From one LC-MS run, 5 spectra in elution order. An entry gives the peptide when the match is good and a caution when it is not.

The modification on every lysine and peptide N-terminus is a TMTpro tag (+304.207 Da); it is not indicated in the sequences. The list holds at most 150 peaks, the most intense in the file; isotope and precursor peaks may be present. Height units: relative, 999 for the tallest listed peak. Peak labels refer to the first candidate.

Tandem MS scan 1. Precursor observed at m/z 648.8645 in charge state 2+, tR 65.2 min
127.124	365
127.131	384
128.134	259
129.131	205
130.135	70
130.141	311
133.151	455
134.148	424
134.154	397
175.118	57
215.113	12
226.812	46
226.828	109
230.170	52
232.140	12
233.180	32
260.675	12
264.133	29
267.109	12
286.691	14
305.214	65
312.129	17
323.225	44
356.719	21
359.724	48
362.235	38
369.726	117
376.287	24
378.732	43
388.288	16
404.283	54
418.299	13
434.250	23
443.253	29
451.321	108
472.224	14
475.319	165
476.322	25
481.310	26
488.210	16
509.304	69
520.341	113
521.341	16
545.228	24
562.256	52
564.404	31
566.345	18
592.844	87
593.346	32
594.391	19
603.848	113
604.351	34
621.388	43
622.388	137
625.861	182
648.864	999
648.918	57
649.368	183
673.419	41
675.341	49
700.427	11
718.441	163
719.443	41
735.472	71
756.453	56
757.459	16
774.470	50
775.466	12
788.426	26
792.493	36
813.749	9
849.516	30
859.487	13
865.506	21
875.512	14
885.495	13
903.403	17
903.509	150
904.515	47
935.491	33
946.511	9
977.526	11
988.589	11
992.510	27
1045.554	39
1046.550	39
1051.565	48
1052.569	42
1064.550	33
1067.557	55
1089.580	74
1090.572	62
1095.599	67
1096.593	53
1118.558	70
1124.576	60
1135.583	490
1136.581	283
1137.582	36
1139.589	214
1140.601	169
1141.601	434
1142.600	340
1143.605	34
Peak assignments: y1 (175.118) | y2 (232.140) | y6 (562.256) | y7 (675.341) | y8 (788.426) | y9 (935.491) | b1 (362.235) | b2 (509.304) | b3 (622.388) | b4 (735.472) | b5 (792.493) | b6 (849.516) | y2-NH3 (215.113) | y5-NH3 (488.210) | y6-NH3 (545.228) | a2 (481.310) | a3 (594.391) | prec 2+ (648.864) | whole tag (305.214) | reporter (127.124) | reporter (127.131) | reporter (128.134) | reporter (129.131) | reporter (130.135) | reporter (130.141) | reporter (133.151) | reporter (134.148) | reporter (134.154) | prec 2+ iso1 (649.368)
Leading candidate: GFLIGGTS(fo)GR
ID confidence: uncertain
Alternative assignments: GFLIGGT(fo)SGR, outside chance
Same sequence; the site is what is uncertain.

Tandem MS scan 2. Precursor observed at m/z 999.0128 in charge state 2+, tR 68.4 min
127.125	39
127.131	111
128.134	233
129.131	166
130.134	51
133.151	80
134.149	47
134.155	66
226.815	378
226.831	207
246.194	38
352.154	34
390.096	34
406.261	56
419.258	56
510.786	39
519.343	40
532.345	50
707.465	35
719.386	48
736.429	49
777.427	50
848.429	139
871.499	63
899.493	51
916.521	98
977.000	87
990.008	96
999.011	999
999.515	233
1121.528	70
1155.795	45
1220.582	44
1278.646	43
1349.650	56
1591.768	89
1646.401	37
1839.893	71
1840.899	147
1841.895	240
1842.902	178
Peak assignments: y7 (719.386) | y8 (848.429) | y11 (1121.528) | y12 (1220.582) | y13 (1349.650) | y15 (1591.768) | b1 (406.261) | b2 (519.343) | b4 (777.427) | b9 (1278.646) | prec-H2O 2+ (990.008) | prec 2+ (999.011) | reporter (127.125) | reporter (127.131) | reporter (128.134) | reporter (129.131) | reporter (130.134) | reporter (133.151) | reporter (134.149) | reporter (134.155) | prec 2+ iso1 (999.515)
Leading candidate: TLEEVTGDQ(deam)MGVTGVR
ID confidence: probable
Bond coverage: 7 of 15

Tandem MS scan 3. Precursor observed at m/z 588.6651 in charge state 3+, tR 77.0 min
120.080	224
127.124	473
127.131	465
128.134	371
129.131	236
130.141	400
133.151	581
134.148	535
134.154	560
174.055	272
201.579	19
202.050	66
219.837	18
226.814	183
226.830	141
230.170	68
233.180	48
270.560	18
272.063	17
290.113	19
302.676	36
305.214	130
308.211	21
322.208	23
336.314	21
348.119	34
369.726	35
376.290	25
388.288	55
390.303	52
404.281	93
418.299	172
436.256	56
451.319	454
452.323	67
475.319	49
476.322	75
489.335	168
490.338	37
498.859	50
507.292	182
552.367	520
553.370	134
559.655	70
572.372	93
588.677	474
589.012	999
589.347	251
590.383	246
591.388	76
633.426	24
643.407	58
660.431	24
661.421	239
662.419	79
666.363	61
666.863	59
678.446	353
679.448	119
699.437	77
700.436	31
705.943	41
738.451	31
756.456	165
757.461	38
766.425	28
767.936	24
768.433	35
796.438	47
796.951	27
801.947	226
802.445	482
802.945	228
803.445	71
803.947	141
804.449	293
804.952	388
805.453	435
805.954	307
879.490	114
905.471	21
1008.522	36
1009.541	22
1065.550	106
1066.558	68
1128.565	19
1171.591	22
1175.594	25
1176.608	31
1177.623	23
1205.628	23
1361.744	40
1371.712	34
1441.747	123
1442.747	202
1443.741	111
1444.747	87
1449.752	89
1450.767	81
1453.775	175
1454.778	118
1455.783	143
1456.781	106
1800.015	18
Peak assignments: y1 (451.319) | y2 (552.367) | y3 (699.437) | y4 (756.456) | b1 (418.299) | b2 (489.335) | b3 (590.383) | b4 (661.421) | b5 (879.490) | b6 (1008.522) | b7 (1065.550) | y4-H2O (738.451) | y4-H2O 2+ (369.726) | b3-H2O (572.372) | b4-H2O (643.407) | a1 (390.303) | a4 (633.426) | F immonium (120.080) | whole tag (305.214) | reporter (127.124) | reporter (127.131) | reporter (128.134) | reporter (129.131) | reporter (130.141) | reporter (133.151) | reporter (134.148) | reporter (134.154) | y1 iso1 (452.323) | b2 iso1 (490.338) | y2 iso1 (553.370) | b3 iso1 (591.388) | b4 iso1 (662.419) | y3 iso1 (700.436) | y4 iso1 (757.461) | b7 iso1 (1066.558)
Leading candidate: LATAW(diox)EGFTK
ID confidence: probable
Bond coverage: 9 of 9

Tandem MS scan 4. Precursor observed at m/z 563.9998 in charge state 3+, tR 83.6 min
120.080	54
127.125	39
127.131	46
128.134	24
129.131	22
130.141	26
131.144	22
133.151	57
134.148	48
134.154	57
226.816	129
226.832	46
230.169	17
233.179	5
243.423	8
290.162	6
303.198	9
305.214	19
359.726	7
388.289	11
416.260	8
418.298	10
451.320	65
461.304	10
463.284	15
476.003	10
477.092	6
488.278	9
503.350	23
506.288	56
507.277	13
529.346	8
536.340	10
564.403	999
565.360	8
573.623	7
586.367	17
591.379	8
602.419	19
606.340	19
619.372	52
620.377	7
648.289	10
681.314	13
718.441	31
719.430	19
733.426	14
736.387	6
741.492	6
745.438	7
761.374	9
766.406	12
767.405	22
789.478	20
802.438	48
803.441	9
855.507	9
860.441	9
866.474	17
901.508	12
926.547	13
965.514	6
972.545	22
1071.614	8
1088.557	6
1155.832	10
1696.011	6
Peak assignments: y3 (416.260) | y4 (529.346) | y5 (586.367) | y7 (802.438) | y8 (901.508) | y9 (972.545) | y10 (1071.614) | b2 (506.288) | b3 (619.372) | b4 (718.441) | b5 (789.478) | b2-H2O (488.278) | a3 (591.379) | whole tag (305.214) | reporter (127.125) | reporter (127.131) | reporter (128.134) | reporter (129.131) | reporter (130.141) | reporter (131.144) | reporter (133.151) | reporter (134.148) | reporter (134.154) | b3 iso1 (620.377) | y7 iso1 (803.441)
Leading candidate: NSLVAVS(fo)TGLLQR
ID confidence: uncertain
Alternative assignments: NSLVAVST(fo)GLLQR, outside chance
Same sequence; the site is what is uncertain.

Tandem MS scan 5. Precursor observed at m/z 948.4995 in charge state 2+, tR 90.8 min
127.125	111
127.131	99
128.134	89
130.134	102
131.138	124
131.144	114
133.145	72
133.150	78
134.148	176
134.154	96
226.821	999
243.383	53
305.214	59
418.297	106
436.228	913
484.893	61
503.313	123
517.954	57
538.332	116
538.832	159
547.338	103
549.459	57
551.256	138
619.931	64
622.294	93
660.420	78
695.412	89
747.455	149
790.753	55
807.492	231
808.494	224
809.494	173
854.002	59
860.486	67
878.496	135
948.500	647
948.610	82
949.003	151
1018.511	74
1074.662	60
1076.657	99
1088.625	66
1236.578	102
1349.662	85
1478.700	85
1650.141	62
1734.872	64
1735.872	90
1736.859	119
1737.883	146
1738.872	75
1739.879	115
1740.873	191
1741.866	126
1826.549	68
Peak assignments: y4 (436.228) | y5 (551.256) | y6 (622.294) | y9 (1018.511) | y11 (1236.578) | y12 (1349.662) | y13 (1478.700) | b1 (418.297) | b2 (547.338) | b3 (660.420) | b4 (747.455) | b5 (878.496) | b7 (1088.625) | b5-H2O (860.486) | prec 2+ (948.500) | whole tag (305.214) | reporter (127.125) | reporter (127.131) | reporter (128.134) | reporter (130.134) | reporter (131.138) | reporter (131.144) | reporter (133.145) | reporter (133.150) | reporter (134.148) | reporter (134.154) | prec 2+ iso1 (949.003)
Leading candidate: LELSMPLWAN(deam)GFGR
ID confidence: secure
Bond coverage: 9 of 13

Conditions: Peptides were produced with trypsin as the protease. Data acquired on Orbitrap Fusion Lumos.